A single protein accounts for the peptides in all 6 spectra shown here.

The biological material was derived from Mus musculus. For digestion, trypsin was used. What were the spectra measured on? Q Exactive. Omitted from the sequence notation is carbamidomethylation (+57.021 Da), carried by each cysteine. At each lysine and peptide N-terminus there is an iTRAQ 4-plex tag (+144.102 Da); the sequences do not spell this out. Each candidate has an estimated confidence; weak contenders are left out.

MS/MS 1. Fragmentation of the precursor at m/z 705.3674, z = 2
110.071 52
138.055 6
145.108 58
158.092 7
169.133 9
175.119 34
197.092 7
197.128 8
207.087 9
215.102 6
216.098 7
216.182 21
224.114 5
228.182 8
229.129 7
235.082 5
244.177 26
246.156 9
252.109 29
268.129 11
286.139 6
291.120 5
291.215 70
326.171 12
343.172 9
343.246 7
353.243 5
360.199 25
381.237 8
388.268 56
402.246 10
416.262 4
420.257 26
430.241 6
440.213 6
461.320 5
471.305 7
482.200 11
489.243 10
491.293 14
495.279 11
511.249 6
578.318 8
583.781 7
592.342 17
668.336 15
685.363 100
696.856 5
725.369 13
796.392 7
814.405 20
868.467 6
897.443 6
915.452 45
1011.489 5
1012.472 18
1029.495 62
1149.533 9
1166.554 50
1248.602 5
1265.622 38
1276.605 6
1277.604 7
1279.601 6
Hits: {"VHNTEPVENAR": 0.99}
Peak assignments:
y6	685.36
y9	1029.50
intact tag	145.11
imm H	110.07
y10	1166.55
y8	915.45
y1	175.12
int HN	252.11
b1	244.18
y3	360.20
a1	216.18
y7	814.41
y9-NH3	1012.47
y6-NH3	668.34
b5	725.37
int EPV	326.17
b3	495.28
int HNTE	482.20
y4	489.24
int PV-CO	169.13
y10-NH3	1149.53
y3-NH3	343.17
y2	246.16
int PV	197.13
b2	381.24
b4-H2O	578.32
y10^2	583.78
int NT	216.10
y1-NH3	158.09
y2-NH3	229.13
y7-H2O	796.39
y8-H2O	897.44
int PVEN	440.21
int PVENA	511.25
prec-NH3^2	696.86
a2	353.24
int HN-CO	224.11
y9-H2O	1011.49

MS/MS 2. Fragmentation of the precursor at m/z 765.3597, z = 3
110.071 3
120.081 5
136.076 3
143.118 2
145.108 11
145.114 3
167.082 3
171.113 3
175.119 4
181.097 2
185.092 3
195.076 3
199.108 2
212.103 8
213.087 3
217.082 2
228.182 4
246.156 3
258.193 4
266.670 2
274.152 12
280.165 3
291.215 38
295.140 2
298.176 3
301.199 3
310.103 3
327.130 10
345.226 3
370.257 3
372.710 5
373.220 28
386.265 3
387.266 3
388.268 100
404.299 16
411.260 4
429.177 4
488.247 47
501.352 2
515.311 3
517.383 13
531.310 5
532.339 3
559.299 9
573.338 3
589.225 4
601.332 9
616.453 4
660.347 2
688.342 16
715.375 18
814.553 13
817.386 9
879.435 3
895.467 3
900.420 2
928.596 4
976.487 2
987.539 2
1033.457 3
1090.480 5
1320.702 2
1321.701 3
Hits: {"EVWEETDGLDPNDFDPK": 0.99}
Peak assignments:
y2	388.27
y1	291.22
b2	373.22
b4	688.34
b1	274.15
intact tag	145.11
int DPN	327.13
b5	817.39
b3	559.30
int PN	212.10
imm F	120.08
a3	531.31
b8	1090.48
int PNDFD	589.23
a1	246.16
a2	345.23
b7	1033.46
int GL	171.11
y2-H2O	370.26
int DP-CO	185.09
int DP	213.09
y6	879.44
y7	976.49
int GL-CO	143.12
int TD	217.08
b6-H2O	900.42
a4	660.35

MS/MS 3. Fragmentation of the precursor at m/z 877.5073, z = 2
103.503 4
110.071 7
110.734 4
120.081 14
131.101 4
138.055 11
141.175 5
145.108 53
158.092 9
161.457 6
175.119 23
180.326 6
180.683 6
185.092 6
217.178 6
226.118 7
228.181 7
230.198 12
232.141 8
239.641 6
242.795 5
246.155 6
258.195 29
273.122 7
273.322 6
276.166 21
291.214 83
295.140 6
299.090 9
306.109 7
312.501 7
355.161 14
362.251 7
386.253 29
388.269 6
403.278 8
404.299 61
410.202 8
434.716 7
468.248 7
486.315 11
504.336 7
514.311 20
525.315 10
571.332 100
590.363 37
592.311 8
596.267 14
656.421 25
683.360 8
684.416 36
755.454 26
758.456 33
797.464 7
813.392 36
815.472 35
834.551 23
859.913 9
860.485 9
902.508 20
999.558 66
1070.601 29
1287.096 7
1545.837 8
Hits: {"LQQGIAPSGPAGELK": 0.99}
Peak assignments:
b4	571.33
y1	291.21
y9	999.56
y2	404.30
intact tag	145.11
y4	590.36
b5	684.42
y7	815.47
y6	758.46
b1	258.20
y10	1070.60
b2	386.25
b6	755.45
a5	656.42
b3	514.31
y8	902.51
int PAGE	355.16
a1	230.20
a3	486.32
int PSGPA	410.20
y7-H2O	797.46
int PAGEL	468.25
int GPA	226.12
int PS	185.09

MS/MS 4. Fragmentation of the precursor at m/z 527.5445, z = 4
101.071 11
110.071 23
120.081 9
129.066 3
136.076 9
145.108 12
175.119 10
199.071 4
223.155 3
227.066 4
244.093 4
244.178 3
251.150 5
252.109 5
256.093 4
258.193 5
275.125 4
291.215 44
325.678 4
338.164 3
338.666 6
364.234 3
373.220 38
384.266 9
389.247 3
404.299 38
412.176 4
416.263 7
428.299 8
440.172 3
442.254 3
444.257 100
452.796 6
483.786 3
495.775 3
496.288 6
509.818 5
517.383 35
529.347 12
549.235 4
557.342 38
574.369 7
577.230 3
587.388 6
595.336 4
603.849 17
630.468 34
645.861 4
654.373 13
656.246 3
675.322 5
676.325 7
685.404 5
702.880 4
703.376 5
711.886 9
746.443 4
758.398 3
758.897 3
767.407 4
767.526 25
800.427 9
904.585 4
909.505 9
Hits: {"LDALQDTGMNHHLLLK": 0.99}
Peak assignments:
b3	444.26
y1	291.22
b2	373.22
y2	404.30
b4	557.34
y3	517.38
y4	630.47
y5	767.53
imm H	110.07
y9^2	603.85
y10^2	654.37
a4	529.35
intact tag	145.11
imm Q	101.07
y11^2	711.89
b6	800.43
y5^2	384.27
a3	416.26
y6^2	452.80
y11-NH3^2	703.38
b5	685.40
b1	258.19
int HL	251.15
y7^2	509.82
int NH	252.11
y12-NH3^2	767.41
y11-H2O^2	702.88
y10-NH3^2	645.86
y9-NH3^2	595.34
y6	904.59
int QD	244.09
int HH	275.13
int GMNH	440.17
int HLL	364.23
int HL-CO	223.16

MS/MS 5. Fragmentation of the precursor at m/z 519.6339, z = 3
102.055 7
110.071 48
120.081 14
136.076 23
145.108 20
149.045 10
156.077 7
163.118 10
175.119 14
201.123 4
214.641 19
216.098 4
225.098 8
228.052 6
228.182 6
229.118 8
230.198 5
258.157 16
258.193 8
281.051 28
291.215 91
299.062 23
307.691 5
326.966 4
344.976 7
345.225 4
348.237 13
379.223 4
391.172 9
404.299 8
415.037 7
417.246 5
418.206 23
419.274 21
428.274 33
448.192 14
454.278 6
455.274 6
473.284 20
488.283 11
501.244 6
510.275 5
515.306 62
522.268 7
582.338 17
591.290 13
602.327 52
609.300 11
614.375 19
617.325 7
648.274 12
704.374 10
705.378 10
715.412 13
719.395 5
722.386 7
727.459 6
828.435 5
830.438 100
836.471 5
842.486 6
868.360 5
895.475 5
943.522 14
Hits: {"LSQELDLVSHK": 0.99}
Peak assignments:
b6	830.44
y1	291.22
y3	515.31
b4	602.33
imm H	110.07
y2	428.27
intact tag	145.11
b3	473.28
y2^2	214.64
y4	614.38
y3^2	258.16
b7	943.52
b5	715.41
b1	258.19
int LD	229.12
int SH	225.10
imm E	102.06
y5	727.46
b3-H2O	455.27
y6	842.49
y4^2	307.69
a1	230.20
int SQ	216.10
b2	345.23
int LD-CO	201.12

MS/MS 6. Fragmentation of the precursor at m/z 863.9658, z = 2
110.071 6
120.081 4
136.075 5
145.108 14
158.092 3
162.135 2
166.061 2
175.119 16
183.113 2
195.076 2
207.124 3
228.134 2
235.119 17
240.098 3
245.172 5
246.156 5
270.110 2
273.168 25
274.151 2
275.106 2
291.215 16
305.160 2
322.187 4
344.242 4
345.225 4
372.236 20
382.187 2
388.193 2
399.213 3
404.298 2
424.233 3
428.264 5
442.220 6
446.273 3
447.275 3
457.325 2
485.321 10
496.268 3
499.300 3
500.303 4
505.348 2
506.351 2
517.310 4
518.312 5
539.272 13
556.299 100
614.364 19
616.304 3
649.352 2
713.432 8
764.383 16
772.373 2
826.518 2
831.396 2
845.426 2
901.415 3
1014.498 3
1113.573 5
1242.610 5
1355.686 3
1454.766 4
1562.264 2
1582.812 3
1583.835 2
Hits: {"QVIEVLETDPHFR": 0.99}
Peak assignments:
y4	556.30
b1	273.17
b2	372.24
b4	614.36
int PH	235.12
y1	175.12
intact tag	145.11
y4-NH3	539.27
b3	485.32
b5	713.43
y3-NH3	442.22
imm H	110.07
y9	1113.57
y10	1242.61
a1	245.17
imm F	120.08
a2	344.24
y12	1454.77
y2	322.19
y7	901.42
y8	1014.50
y1-NH3	158.09
int PH-CO	207.12
y11	1355.69
a3	457.33
y2-NH3	305.16
int PHF	382.19
y6	772.37
b6	826.52

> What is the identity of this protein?
Nucleobindin-2 (Nucb2, P81117).

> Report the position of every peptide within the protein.
VHNTEPVENAR (34-44), QVIEVLETDPHFR (60-72), LSQELDLVSHK (88-98), LDALQDTGMNHHLLLK (122-137), EVWEETDGLDPNDFDPK (231-247), LQQGIAPSGPAGELK (401-415).

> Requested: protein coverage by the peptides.
Coverage: 83 of 420 residues, 20%.